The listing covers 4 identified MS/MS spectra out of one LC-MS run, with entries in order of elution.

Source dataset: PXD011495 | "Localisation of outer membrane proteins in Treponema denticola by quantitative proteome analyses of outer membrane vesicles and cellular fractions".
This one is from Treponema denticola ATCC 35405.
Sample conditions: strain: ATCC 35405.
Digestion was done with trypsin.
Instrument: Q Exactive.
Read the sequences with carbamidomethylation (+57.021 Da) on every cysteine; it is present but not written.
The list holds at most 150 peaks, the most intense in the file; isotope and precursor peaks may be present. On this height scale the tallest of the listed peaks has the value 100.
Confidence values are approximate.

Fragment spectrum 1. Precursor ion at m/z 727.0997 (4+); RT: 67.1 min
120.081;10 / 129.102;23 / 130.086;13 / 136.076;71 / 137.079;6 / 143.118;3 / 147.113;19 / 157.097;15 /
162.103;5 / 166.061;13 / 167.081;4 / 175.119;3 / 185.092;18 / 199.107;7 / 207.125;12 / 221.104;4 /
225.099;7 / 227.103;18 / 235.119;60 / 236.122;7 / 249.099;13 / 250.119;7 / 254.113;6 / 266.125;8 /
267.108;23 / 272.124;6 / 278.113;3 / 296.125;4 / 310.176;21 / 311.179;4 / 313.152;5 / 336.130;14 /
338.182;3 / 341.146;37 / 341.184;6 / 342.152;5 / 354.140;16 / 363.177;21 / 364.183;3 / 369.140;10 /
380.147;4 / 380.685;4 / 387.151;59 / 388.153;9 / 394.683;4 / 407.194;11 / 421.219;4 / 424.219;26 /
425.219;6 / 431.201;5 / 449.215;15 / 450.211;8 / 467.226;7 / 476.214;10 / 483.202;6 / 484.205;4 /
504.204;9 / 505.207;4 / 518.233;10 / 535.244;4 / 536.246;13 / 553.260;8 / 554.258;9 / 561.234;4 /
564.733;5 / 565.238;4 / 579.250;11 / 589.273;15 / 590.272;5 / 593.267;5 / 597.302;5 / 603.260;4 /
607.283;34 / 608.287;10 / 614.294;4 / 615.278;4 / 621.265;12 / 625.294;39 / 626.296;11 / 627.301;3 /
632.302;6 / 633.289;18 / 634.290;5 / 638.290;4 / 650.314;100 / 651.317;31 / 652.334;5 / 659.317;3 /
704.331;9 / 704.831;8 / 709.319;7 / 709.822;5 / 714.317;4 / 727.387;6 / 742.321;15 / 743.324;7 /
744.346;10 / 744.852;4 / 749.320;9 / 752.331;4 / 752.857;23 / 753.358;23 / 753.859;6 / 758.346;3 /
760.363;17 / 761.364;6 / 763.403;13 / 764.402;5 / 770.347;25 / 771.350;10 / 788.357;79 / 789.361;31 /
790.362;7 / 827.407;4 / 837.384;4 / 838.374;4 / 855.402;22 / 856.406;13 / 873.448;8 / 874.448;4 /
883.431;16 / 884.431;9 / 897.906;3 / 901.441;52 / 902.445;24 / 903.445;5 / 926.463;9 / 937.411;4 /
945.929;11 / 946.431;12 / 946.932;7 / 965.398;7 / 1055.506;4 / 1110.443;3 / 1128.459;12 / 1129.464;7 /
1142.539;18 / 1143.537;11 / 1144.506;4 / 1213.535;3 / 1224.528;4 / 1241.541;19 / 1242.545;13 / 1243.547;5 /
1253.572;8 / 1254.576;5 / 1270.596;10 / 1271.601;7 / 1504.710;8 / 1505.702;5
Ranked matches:
* EHSLSAYLIPSSDPHQSEYLPENYK via the M+1 peak [secure]
Mods: none
Elemental formula: C130H190N32O44
Source protein: Peptidase, M24 family protein (TDE_1482, Q73MM6)
Identified fragments:
| m/z | ion |
|---|---|
| 650.314 | y5 |
| 788.357 | b7 |
| 136.076 | Y immonium |
| 235.119 | PH internal |
| 387.151 | PSSD internal |
| 901.441 | b8 |
| 625.294 | b6 |
| 341.146 | PEN internal |
| 607.283 | b6-H2O |
| 789.361 | b7 isotope |
| 651.317 | y5 isotope |
| 424.219 | y3 |
| 770.347 | b7-H2O |
| 902.445 | b8 isotope |
| 752.857 | y12++ |
| 129.102 | y1-H2O |
| 753.358 | y12++ isotope |
| 267.108 | b2 |
| 310.176 | y2 |
| 363.177 | PHQ internal |
| 147.113 | y1 |
| 185.092 | PS internal |
| 227.103 | PE internal |
| 1142.539 | y9 |
| 633.289 | y5-NH3 |
| 760.363 | a7 |
| 883.431 | b8-H2O |
| 354.140 | b3 |
| 449.215 | b4-H2O |
| 742.321 | PHQSEY internal |
| 157.097 | PS-CO internal |
| 336.130 | b3-H2O |
| 130.086 | y1-NH3 |
| 249.099 | b2-H2O |
| 763.403 | y6 |
| 536.246 | b5-H2O |
| 621.265 | PSSDPH internal |
| 207.125 | PH-CO internal |
| 946.431 | y16++ isotope |
| 579.250 | PHQSE internal |
| 1143.537 | y9 isotope |
| 626.296 | b6 isotope |
| 407.194 | y3-NH3 |
| 945.929 | y16++ |
| 1270.596 | y10 |
| 608.287 | b6-H2O isotope |
| 744.346 | y12-NH3++ |
| 771.350 | b7-H2O isotope |
| 704.331 | y11++ |
| 388.153 | PSSD internal isotope |
| 554.258 | b5 |
| 884.431 | b8-H2O isotope |
| 926.463 | y7 |
| 704.831 | y11++ isotope |
| 873.448 | a8 |
| 1504.710 | y12 |
| 1253.572 | y10-NH3 |
| 553.260 | y4 |
| 266.125 | HQ internal |
| 450.211 | PHQS internal |
| 743.324 | PHQSEY internal isotope |
| 250.119 | NY-CO internal |
| 225.099 | HS internal |
| 946.932 | y16++ 2nd isotope |
| 236.122 | PH internal isotope |
| 199.107 | PE-CO internal |
| 1271.601 | y10 isotope |
| 467.226 | b4 |
| 790.362 | b7 2nd isotope |
| 761.364 | a7 isotope |
| 632.302 | y5-H2O |
| 254.113 | PSS-H2O internal |
| 137.079 | Y immonium isotope |
| 753.859 | y12++ 2nd isotope |
| 425.219 | y3 isotope |
| 272.124 | PSS internal |
| 313.152 | b6++ |
| 597.302 | a6 |
| 1505.702 | y12 isotope |
| 903.445 | b8 2nd isotope |
| 634.290 | y5-NH3 isotope |
| 1254.576 | y10-NH3 isotope |
| 342.152 | PEN internal isotope |
| 764.402 | y6 isotope |
| 167.081 | PS-H2O internal |
| 1055.506 | y8 |
| 394.683 | b7++ |
| 380.147 | SEY internal |
| 874.448 | a8 isotope |
| 937.411 | y16-NH3++ |
| 744.852 | y12-NH3++ isotope |
| 484.205 | PSSDP internal |
| 311.179 | y2 isotope |
| 278.113 | NY internal |
| 338.182 | HSL internal |
| 364.183 | PHQ internal isotope |
| 627.301 | b6 2nd isotope |

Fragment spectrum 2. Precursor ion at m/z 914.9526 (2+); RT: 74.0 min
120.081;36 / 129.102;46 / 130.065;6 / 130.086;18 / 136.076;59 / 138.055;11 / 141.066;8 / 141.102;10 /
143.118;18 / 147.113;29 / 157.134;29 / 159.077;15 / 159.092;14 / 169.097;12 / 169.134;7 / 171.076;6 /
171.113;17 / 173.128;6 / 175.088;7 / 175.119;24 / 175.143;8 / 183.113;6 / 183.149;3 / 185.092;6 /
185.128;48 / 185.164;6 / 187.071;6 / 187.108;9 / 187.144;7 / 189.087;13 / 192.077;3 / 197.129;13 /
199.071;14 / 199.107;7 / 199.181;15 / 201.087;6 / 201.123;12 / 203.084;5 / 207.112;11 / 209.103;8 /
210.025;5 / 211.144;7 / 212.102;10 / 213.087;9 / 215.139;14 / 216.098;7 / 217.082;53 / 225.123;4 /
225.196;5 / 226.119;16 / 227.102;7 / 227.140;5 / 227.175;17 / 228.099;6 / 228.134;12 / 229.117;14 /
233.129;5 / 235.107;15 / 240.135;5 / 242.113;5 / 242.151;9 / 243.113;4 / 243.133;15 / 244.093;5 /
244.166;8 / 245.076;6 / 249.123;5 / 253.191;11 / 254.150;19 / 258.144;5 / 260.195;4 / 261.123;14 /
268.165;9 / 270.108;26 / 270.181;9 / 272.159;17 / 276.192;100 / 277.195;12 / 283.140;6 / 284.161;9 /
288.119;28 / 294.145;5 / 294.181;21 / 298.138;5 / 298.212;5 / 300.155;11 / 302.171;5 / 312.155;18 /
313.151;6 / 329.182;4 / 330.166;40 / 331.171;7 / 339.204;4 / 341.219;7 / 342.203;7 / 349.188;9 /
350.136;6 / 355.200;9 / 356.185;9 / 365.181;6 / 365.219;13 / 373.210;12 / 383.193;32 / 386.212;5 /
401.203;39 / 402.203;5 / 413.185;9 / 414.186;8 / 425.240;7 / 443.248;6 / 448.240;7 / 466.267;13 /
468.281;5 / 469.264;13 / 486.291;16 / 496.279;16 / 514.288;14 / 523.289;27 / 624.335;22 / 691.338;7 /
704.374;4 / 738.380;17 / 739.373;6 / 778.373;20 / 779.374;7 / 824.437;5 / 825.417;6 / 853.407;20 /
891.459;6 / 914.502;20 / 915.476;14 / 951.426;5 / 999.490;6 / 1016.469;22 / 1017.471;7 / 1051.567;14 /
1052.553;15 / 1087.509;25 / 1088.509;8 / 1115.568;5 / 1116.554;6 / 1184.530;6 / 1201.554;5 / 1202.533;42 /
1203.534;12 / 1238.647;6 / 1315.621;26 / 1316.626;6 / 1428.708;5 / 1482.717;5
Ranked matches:
* LASELIDAYN(+0.98)NTGTAFK [probable]
Mods: deamidation on N10
Elemental formula: C81H125N19O29
Source protein: Small ribosomal subunit protein uS7 (rpsG, Q73NV4)
Identified fragments:
| m/z | ion |
|---|---|
| 136.076 | Y immonium |
| 185.128 | b2 |
| 129.102 | y1-H2O |
| 1202.533 | y11 |
| 330.166 | SEL internal |
| 401.203 | b4 |
| 120.081 | F immonium |
| 383.193 | b4-H2O |
| 147.113 | y1 |
| 157.134 | a2 |
| 288.119 | ASE internal |
| 523.289 | y5 |
| 270.108 | ASE-H2O internal |
| 1315.621 | y12 |
| 1087.509 | y10 |
| 624.335 | y6 |
| 1016.469 | y9 |
| 294.181 | y2 |
| 853.407 | y8 |
| 254.150 | b3-H2O |
| 130.086 | y1-NH3 |
| 312.155 | SEL-H2O internal |
| 272.159 | b3 |
| 738.380 | y7 |
| 486.291 | a5 |
| 496.279 | b5-H2O |
| 514.288 | b5 |
| 466.267 | y4 |
| 365.219 | y3 |
| 1203.534 | y11 isotope |
| 373.210 | a4 |
| 300.155 | IDA internal |
| 1088.509 | y10 isotope |
| 244.166 | a3 |
| 1017.471 | y9 isotope |
| 342.203 | LID internal |
| 331.171 | SEL internal isotope |
| 443.248 | SELI internal |
| 1316.626 | y12 isotope |
| 350.136 | DAY internal |
| 1184.530 | y11-H2O |
| 1428.708 | y13 |
| 402.203 | b4 isotope |

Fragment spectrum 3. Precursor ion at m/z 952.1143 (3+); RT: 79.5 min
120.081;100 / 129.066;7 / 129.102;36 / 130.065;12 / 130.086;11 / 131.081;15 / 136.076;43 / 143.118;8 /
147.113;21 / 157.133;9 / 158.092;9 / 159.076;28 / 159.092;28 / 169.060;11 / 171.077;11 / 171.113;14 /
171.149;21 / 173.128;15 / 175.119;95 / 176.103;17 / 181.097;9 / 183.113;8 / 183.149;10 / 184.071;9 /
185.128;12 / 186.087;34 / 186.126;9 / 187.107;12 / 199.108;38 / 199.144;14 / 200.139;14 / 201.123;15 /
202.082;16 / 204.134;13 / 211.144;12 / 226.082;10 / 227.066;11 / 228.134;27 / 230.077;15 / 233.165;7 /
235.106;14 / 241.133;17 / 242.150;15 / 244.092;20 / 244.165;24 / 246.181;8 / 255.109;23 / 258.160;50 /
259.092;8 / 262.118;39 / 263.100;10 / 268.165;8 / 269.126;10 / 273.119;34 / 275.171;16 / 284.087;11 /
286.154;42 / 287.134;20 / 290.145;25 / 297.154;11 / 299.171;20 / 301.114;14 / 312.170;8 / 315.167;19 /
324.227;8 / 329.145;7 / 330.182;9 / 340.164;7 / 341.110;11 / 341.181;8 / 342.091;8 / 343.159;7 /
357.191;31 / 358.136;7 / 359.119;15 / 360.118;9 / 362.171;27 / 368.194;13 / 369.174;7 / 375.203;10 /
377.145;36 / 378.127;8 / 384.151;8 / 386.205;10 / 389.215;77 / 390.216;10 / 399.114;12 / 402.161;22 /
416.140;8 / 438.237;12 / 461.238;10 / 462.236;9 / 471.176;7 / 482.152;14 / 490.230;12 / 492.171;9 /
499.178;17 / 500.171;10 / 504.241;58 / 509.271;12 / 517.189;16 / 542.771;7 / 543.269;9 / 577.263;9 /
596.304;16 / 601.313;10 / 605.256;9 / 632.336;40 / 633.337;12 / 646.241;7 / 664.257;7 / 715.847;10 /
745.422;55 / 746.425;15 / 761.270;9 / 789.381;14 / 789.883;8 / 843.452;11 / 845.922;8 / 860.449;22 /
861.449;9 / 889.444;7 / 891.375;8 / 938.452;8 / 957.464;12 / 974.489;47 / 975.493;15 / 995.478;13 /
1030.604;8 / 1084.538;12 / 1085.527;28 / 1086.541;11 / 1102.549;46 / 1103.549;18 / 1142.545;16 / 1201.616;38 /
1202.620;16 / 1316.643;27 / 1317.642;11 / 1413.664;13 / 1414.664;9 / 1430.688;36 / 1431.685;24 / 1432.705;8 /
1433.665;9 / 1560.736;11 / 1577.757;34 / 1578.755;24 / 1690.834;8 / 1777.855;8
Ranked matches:
* TGQDDFNLANSLFNDVQNDIKDVDR via the M+1 peak [probable]
Mods: none
Elemental formula: C120H185N35O46
Source protein: TIGR03545 family protein (TDE_1580, Q73MC9)
Identified fragments:
| m/z | ion |
|---|---|
| 120.081 | F immonium |
| 175.119 | y1 |
| 389.215 | y3 |
| 504.241 | y4 |
| 745.422 | y6 |
| 974.489 | y8 |
| 1102.549 | y9 |
| 632.336 | y5 |
| 262.118 | FN internal |
| 1201.616 | y10 |
| 1430.688 | y12 |
| 377.145 | DFN internal |
| 1577.757 | y13 |
| 186.087 | GQ internal |
| 273.119 | y2-NH3 |
| 159.076 | b2 |
| 1085.527 | y9-NH3 |
| 228.134 | NL internal |
| 1316.643 | y11 |
| 290.145 | y2 |
| 1431.685 | y12 isotope |
| 1578.755 | y13 isotope |
| 402.161 | b4 |
| 860.449 | y7 |
| 244.092 | QD internal |
| 287.134 | b3 |
| 299.171 | NLA internal |
| 315.167 | NSL internal |
| 1103.549 | y9 isotope |
| 499.178 | b5-H2O |
| 1202.620 | y10 isotope |
| 202.082 | NS internal |
| 517.189 | b5 |
| 230.077 | ND internal |
| 173.128 | SL-CO internal |
| 746.425 | y6 isotope |
| 201.123 | SL internal |
| 359.119 | QDD internal |
| 131.081 | a2 |
| 975.493 | y8 isotope |
| 789.381 | y13++ |
| 235.106 | DF-CO internal |
| 301.114 | GQD internal |
| 200.139 | NL-CO internal |
| 1413.664 | y12-NH3 |
| 1084.538 | y9-H2O |
| 185.128 | LA internal |
| 633.337 | y5 isotope |
| 490.230 | DFNL internal |
| 957.464 | y8-NH3 |
| 1317.642 | y11 isotope |
| 297.154 | NSL-H2O internal |
| 1560.736 | y13-NH3 |
| 386.205 | LANS internal |
| 269.126 | b3-H2O |
| 375.203 | FNL internal |
| 601.313 | y10++ |
| 390.216 | y3 isotope |
| 715.847 | y12++ |
| 263.100 | DF internal |
| 861.449 | y7 isotope |
| 492.171 | DDFN internal |
| 158.092 | y1-NH3 |
| 761.270 | b7-NH3 |
| 543.269 | y9-NH3++ |
| 1414.664 | y12-NH3 isotope |
| 184.071 | NS-H2O internal |
| 462.236 | NSLF internal |
| 157.133 | LA-CO internal |
| 384.151 | b4-H2O |
| 416.140 | GQDD internal |
| 789.883 | y13++ isotope |
| 1690.834 | y14 |
| 183.113 | SL-H2O internal |
| 845.922 | y14++ |
| 378.127 | DDF internal |
| 889.444 | y15++ |
| 329.145 | NDV internal |
| 664.257 | b6 |
| 358.136 | QND internal |
| 646.241 | b6-H2O |
| 542.771 | y9-H2O++ |
| 343.159 | DVQ internal |

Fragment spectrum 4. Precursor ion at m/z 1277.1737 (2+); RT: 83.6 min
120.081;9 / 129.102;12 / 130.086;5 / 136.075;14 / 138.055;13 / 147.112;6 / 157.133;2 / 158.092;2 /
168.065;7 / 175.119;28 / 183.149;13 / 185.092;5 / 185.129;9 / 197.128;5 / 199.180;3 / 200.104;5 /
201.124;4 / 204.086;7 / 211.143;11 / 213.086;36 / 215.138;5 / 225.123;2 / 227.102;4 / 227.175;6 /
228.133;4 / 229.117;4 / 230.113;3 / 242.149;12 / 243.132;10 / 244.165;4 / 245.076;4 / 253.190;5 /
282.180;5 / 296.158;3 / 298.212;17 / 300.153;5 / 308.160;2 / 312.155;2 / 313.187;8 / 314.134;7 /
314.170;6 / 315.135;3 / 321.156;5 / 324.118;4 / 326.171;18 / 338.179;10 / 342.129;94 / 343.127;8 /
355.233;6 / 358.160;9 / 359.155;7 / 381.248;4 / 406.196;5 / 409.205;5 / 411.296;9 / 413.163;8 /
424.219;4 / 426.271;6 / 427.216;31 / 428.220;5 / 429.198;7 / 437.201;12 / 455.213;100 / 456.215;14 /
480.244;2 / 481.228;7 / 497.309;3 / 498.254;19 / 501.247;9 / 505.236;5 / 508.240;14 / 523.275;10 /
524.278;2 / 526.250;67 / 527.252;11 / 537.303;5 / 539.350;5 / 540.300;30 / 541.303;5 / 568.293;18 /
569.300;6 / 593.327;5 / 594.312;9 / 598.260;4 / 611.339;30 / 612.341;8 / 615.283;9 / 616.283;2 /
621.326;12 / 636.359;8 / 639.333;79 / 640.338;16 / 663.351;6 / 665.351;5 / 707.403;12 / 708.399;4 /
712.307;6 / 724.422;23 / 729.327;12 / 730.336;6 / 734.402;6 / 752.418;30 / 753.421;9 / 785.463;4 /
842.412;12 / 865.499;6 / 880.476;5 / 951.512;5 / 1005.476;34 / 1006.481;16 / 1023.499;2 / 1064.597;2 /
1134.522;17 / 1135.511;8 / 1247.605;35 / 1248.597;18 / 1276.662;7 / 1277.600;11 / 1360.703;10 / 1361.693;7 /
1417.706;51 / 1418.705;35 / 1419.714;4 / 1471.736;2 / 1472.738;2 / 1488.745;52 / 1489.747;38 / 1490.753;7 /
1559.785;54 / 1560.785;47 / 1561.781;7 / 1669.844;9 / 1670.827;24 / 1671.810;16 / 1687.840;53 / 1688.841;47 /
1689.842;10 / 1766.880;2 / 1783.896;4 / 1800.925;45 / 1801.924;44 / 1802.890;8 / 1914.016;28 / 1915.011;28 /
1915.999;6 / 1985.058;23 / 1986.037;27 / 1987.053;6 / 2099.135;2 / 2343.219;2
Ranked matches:
* LPDEIALLQAAGILEYLNNYYR via the M+1 peak [secure]
Mods: none
Elemental formula: C118H182N28O35
Source protein: Uncharacterized protein (TDE_0585, Q73Q59)
Identified fragments:
| m/z | ion |
|---|---|
| 455.213 | b4 |
| 342.129 | PDE internal |
| 639.333 | b6 |
| 526.250 | PDEIA internal |
| 1559.785 | y13 |
| 1687.840 | y14 |
| 1488.745 | y12 |
| 1417.706 | y11 |
| 1560.785 | y13 isotope |
| 1688.841 | y14 isotope |
| 1800.925 | y15 |
| 1801.924 | y15 isotope |
| 1489.747 | y12 isotope |
| 213.086 | PD internal |
| 1247.605 | y9 |
| 1418.705 | y11 isotope |
| 1005.476 | y7 |
| 427.216 | a4 |
| 752.418 | b7 |
| 611.339 | a6 |
| 540.300 | a5 |
| 1914.016 | y16 |
| 1915.011 | y16 isotope |
| 175.119 | y1 |
| 1670.827 | y14-NH3 |
| 1985.058 | y17 |
| 724.422 | a7 |
| 568.293 | b5 |
| 326.171 | b3 |
| 1134.522 | y8 |
| 298.212 | IAL internal |
| 640.338 | b6 isotope |
| 1006.481 | y7 isotope |
| 456.215 | b4 isotope |
| 136.075 | Y immonium |
| 183.149 | a2 |
| 242.149 | LQ internal |
| 729.327 | y5 |
| 621.326 | b6-H2O |
| 437.201 | b4-H2O |
| 842.412 | y6 |
| 211.143 | b2 |
| 527.252 | PDEIA internal isotope |
| 1360.703 | y10 |
| 338.179 | y2 |
| 243.132 | EI internal |
| 1689.842 | y14 2nd isotope |
| 501.247 | y3 |
| 615.283 | y4 |
| 185.129 | IA internal |
| 411.296 | IALL internal |
| 358.160 | DEI internal |
| 753.421 | b7 isotope |
| 1669.844 | y14-H2O |
| 313.187 | LQA internal |
| 612.341 | a6 isotope |
| 429.198 | DEIA internal |
| 1561.781 | y13 2nd isotope |
| 1490.753 | y12 2nd isotope |
| 426.271 | ALLQ internal |
| 730.336 | y5 isotope |
| 227.175 | LL internal |
| 734.402 | b7-H2O |
| 355.233 | LLQ internal |
| 314.170 | EIA internal |
| 865.499 | b8 |
| 1915.999 | y16 2nd isotope |
| 712.307 | y5-NH3 |
| 569.300 | b5 isotope |
| 541.303 | a5 isotope |
| 185.092 | PD-CO internal |
| 428.220 | a4 isotope |
| 200.104 | QA internal |
| 406.196 | LEY internal |
| 321.156 | y2-NH3 |
| 505.236 | YLNN internal |
| 215.138 | EI-CO internal |
| 245.076 | DE internal |
| 1783.896 | y15-NH3 |
| 1419.714 | y11 2nd isotope |
| 324.118 | PDE-H2O internal |
| 228.133 | LN internal |
| 598.260 | y4-NH3 |
| 296.158 | EIA-H2O internal |
| 199.180 | LL-CO internal |
| 1064.597 | b10 |
| 308.160 | b3-H2O |
| 1471.736 | y12-NH3 |
| 616.283 | y4 isotope |
| 158.092 | y1-NH3 |
| 1472.738 | y12-NH3 isotope |
| 157.133 | IA-CO internal |
| 225.123 | EI-H2O internal |